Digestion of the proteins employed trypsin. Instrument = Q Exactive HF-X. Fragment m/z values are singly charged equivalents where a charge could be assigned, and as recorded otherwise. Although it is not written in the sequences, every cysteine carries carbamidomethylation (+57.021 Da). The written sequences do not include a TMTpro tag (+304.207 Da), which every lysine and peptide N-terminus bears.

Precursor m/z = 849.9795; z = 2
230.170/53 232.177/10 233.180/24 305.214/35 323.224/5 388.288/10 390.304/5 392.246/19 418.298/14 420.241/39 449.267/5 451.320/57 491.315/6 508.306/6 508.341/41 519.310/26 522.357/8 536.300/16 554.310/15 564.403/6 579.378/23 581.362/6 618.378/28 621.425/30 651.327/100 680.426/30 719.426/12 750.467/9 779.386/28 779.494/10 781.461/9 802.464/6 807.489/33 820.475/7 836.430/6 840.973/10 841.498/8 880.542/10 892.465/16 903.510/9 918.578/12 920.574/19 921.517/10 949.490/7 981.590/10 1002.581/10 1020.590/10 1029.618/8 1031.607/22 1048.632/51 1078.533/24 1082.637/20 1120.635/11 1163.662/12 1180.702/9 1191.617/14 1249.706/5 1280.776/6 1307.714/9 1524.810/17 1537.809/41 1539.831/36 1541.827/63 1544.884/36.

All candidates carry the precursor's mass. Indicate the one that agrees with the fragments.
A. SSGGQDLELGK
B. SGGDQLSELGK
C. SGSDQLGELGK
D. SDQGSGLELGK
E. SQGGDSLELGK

C, SGSDQLGELGK.

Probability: 0.99
Interpreted peaks:
* 651.327 = b(4)
* 451.320 = y(1)
* 1048.632 = y(7)
* 508.341 = y(2)
* 305.214 = cleaved tag
* 807.489 = y(5)
* 621.425 = y(3)
* 779.386 = b(5)
* 1078.533 = b(8)
* 1031.607 = y(7)-NH3
* 392.246 = b(1)
* 920.574 = y(6)
* 536.300 = b(3)
* 892.465 = b(6)
* 1191.617 = b(9)
* 1163.662 = y(8)
* 840.973 = prec-H2O^2
* 750.467 = y(4)
* 1307.714 = y(10)
* 949.490 = b(7)
* 491.315 = y(2)-NH3
* 508.306 = a(3)
* 449.267 = b(2)